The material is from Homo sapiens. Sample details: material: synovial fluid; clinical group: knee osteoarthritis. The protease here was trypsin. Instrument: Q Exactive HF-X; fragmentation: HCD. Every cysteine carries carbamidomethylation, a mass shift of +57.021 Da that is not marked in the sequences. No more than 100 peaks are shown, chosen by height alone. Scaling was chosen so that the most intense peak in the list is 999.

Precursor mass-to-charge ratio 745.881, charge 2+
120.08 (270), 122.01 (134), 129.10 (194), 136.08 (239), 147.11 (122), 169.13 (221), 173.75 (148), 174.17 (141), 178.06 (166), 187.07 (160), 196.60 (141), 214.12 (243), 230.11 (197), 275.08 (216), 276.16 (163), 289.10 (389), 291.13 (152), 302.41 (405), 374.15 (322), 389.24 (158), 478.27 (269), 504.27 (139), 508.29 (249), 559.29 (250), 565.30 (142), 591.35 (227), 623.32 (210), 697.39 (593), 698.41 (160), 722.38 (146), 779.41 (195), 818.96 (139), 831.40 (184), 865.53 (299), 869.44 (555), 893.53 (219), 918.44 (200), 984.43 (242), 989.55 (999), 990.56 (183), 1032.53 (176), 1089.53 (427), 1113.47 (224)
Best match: VNCQPLGMISLMK (99%)
Modified residues: only the fixed ones | Share of listed intensity explained: 27% | Backbone bonds with an ion: 8 of 12 | From protein: Kininogen-1 (KNG1, P01042) | Position in protein: 368-380 | Observed mass: 1489.747 Da | Peptide ends: one end was not made by the enzyme
Fragment assignments: [(989.55, "y9"), (374.15, "b3"), (478.27, "y4"), (214.12, "b2"), (591.35, "y5"), (779.41, "y7"), (129.10, "y1-H2O"), (990.56, "y9 isotope"), (722.38, "y6"), (147.11, "y1")]